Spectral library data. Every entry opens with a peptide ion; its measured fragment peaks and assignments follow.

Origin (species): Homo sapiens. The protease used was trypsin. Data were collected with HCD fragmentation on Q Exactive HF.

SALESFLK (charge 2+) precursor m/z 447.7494
147.113 | 58 = y1+
149.023 | 22
153.066 | 12
157.133 | 22
159.076 | 35 = b2+
167.055 | 21
170.027 | 18
170.117 | 16
171.112 | 19
173.128 | 11
175.119 | 14
177.032 | 44
185.129 | 13
201.123 | 13
207.113 | 12
215.139 | 15
229.155 | 13
231.112 | 10
235.107 | 17
243.133 | 25
260.197 | 23 = y2+
276.134 | 15
294.179 | 25
312.155 | 10 = int. LES-H2O
330.165 | 12 = int. LES
344.993 | 11
346.139 | 14 = int. ESF-H2O
359.027 | 25
361.026 | 100
364.149 | 11 = int. ESF
423.204 | 11
430.246 | 19
441.247 | 14
459.223 | 11
494.297 | 33 = y4+
545.338 | 10
552.278 | 18
605.329 | 15 = y5-H2O+
623.338 | 36 = y5+
736.422 | 30 = y6+
P(correct): 99%

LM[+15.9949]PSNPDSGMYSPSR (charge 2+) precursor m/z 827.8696
157.099 | 6 = int. PS-CO
159.078 | 5
167.083 | 8 = int. PS-H2O
169.135 | 8
175.121 | 10 = y1+
180.103 | 100
185.092 | 11 = int. PS
197.131 | 7 = b2-CH4SO+
244.104 | 6
246.158 | 5
261.127 | 21 = b2+
281.125 | 21 = int. PSN-H2O
299.136 | 20 = int. PSN
302.863 | 4
325.151 | 4
342.179 | 4 = y3-NH3+
359.206 | 8 = y3+
446.240 | 11 = y4+
560.285 | 15
609.303 | 9 = y5+
659.352 | 7
697.809 | 6 = y13++
698.307 | 6 = y13++ 13C
702.427 | 4
797.364 | 10 = y7+
822.416 | 8
884.397 | 46 = y8+
891.431 | 5
999.420 | 8 = y9+
1007.494 | 18
1094.537 | 20
1096.478 | 76 = y10+
1210.523 | 14 = y11+
1279.554 | 4 = y12-H2O+
1296.600 | 8
1297.553 | 12 = y12+
1308.523 | 8
1376.579 | 4
1377.607 | 4
1394.608 | 75 = y13+
P(correct): 90%

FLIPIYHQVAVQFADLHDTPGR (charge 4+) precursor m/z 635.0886
171.112 | 6 = int. VA
175.119 | 6 = y1+
183.149 | 18 = int. IP-CO
211.144 | 15 = int. IP
228.134 | 8 = int. QV
233.164 | 100 = a2+
261.159 | 61 = b2+
266.124 | 9 = int. HQ
273.134 | 5 = y5++
299.171 | 7 = int. QVA
301.129 | 14 = int. YH
320.165 | 6
329.192 | 16 = y3+
341.666 | 20 = y6++
374.203 | 5
386.213 | 7
398.206 | 9 = y7++
405.218 | 9
429.187 | 9 = int. YHQ
430.241 | 37 = y4+
511.266 | 8 = int. PIYH
518.783 | 5
545.267 | 29 = y5+
597.635 | 5 = y16+++
620.287 | 6 = y11-NH3++
639.325 | 12 = int. PIYHQ
682.325 | 28 = y6+
722.370 | 8
738.392 | 11 = int. PIYHQV
795.410 | 20 = y7+
809.428 | 16
896.459 | 5
908.498 | 11
910.437 | 18 = y8+
981.474 | 18 = y9+
1036.551 | 7
1128.541 | 20 = y10+
1239.571 | 5 = y11-NH3+
1256.601 | 11 = y11+
1426.703 | 8 = y13+
P(correct): 99%